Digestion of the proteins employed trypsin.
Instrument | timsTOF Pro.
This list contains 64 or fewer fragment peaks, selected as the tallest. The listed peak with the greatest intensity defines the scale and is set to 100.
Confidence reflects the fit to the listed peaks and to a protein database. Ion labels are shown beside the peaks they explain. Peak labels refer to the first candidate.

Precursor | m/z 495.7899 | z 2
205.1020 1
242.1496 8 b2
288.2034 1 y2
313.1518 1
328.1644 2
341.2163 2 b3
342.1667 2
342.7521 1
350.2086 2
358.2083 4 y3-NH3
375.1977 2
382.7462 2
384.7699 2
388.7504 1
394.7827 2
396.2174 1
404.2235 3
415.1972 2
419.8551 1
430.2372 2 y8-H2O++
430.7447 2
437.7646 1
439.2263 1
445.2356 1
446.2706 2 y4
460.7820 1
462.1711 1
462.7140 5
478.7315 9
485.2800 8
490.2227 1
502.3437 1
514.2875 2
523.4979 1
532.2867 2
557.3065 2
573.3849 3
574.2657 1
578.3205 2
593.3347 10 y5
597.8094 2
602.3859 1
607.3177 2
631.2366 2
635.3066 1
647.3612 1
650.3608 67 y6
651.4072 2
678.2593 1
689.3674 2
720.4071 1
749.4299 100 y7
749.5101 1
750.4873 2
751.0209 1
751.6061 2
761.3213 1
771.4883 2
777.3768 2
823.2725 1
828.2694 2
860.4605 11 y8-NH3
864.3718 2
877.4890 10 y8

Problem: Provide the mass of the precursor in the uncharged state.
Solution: 989.565 Da, which is the difference m/z − 1.00728 multiplied by 2.

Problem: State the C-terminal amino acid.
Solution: Arginine, symbol R.

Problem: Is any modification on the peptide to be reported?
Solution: No, there is none to report.

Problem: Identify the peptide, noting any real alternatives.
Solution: LQVGFASIR 99%

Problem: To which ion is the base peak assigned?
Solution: At m/z 749.4299 the ion is y7, which denotes the last 7 residues (VGFASIR), charge 1+.